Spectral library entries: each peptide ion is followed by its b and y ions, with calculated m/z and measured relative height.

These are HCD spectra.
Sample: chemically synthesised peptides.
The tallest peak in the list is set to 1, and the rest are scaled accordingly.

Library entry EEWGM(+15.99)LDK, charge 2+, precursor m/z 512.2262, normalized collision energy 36
```text
  147.113;0.310 = y1
  259.092;0.110 = b2
  262.140;0.520 = y2
  375.224;0.420 = y3
  383.184;0.020 = y6^2
  522.259;0.130 = y4
  579.281;1.000 = y5
  765.360;0.350 = y6
```

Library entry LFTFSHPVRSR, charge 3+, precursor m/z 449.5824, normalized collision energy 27
```text
  175.119;0.020 = y1
  261.160;0.070 = b2
  307.690;0.020 = y5^2
  376.220;0.020 = y6^2
  419.736;0.060 = y7^2
  493.270;0.150 = y8^2
  543.794;1.000 = y9^2
  614.373;0.030 = y5
  617.328;0.290 = y10^2
```

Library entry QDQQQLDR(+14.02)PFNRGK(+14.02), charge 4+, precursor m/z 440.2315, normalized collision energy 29
```text
  218.150;0.030 = y2
  244.093;0.310 = b2
  301.515;0.340 = y7^3
  339.858;0.310 = y8^3
  366.711;0.270 = y6^2
  372.151;0.080 = b3
  377.552;0.820 = y9^3
  420.239;0.250 = y10^3
  451.770;0.640 = y7^2
  462.925;0.080 = y11^3
  509.283;0.640 = y8^2
  533.266;0.160 = b13^3
  543.953;0.070 = y13^3
  565.825;1.000 = y9^2
  629.854;0.570 = y10^2
  635.362;0.070 = y5
  693.884;0.270 = y11^2
  732.415;0.080 = y6
```

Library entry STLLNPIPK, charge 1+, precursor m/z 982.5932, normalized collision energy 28
```text
  244.166;0.690 = y2
  302.171;0.270 = b3
  415.255;0.230 = b4
  454.302;1.000 = y4
  529.298;0.590 = b5
  568.345;0.370 = y5
  626.351;0.710 = b6
  681.429;0.130 = y6
  739.435;0.510 = b7
  794.513;0.070 = y7
```